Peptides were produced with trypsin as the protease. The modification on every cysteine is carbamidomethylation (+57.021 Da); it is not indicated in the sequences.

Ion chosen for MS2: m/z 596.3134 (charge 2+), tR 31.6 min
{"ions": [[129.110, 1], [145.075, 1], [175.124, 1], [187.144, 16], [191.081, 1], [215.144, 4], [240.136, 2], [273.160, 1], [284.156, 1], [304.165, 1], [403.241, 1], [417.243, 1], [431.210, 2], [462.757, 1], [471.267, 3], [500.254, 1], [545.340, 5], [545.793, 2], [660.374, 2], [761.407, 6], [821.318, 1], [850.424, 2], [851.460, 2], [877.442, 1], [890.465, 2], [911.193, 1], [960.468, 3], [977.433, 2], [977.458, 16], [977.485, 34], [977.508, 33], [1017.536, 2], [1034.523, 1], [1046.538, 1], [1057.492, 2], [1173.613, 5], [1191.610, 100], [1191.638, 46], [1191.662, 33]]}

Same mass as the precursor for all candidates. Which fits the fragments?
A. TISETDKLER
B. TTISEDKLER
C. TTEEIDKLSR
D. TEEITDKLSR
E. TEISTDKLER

The answer is A. A count of matched b and y ions gives 9 for A, 5 for B, 1 for C, 1 for D and 7 for E.

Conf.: 0.99
Explained peaks: 187.144 (a(2)) | 284.156 (b(3)-H2O) | 304.165 (y(2)) | 417.243 (y(3)) | 431.210 (b(4)) | 500.254 (b(9)-H2O^2) | 545.340 (y(4)) | 545.793 (y(9)^2) | 660.374 (y(5)) | 761.407 (y(6)) | 890.465 (y(7)) | 960.468 (y(8)-NH3) | 977.485 (y(8))